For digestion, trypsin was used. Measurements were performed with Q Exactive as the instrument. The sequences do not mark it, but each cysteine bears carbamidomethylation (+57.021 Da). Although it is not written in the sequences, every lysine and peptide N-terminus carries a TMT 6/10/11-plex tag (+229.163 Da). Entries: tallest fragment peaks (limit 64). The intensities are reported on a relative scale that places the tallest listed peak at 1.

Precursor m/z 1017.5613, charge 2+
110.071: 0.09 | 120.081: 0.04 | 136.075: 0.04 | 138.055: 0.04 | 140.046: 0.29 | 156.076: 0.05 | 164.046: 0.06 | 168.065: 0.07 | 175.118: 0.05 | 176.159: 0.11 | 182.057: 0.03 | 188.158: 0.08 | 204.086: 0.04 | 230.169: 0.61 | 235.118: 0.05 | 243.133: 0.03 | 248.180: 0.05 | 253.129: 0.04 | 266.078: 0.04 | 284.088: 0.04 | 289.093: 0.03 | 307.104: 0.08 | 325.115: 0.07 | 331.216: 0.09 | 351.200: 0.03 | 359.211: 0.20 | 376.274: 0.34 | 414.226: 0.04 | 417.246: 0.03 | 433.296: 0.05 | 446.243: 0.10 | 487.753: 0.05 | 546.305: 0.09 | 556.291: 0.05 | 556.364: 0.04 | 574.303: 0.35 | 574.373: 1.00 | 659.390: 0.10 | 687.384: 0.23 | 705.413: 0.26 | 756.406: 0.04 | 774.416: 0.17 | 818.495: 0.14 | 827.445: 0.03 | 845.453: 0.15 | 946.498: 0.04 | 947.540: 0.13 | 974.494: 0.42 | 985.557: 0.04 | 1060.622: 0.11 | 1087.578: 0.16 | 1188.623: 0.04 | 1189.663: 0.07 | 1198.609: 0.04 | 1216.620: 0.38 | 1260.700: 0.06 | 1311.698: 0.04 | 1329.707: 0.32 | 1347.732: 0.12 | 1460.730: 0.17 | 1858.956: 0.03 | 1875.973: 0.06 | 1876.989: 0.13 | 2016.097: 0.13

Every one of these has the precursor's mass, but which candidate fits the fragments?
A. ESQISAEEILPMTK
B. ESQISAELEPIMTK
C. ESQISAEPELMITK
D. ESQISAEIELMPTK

D, ESQISAEIELMPTK.

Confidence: confident, 99%
Annotated peaks: 376.27: y1, 574.37: y3, 705.41: y4, 818.50: y5, 947.54: y6, 1060.62: y7, 1189.66: y8, 1260.70: y9, 1347.73: y10, 359.21: b1, 446.24: b2, 574.30: b3, 687.38: b4, 774.42: b5, 845.45: b6, 974.49: b7, 1087.58: b8, 1216.62: b9, 1329.71: b10, 1460.73: b11, 556.36: y3-H2O, 556.29: b3-H2O, 756.41: b5-H2O, 827.45: b6-H2O, 1198.61: b9-H2O, 1311.70: b10-H2O, 331.22: a1, 546.31: a3, 659.39: a4, 946.50: a7, 1188.62: a9, 243.13: int. EI, 230.17: intact tag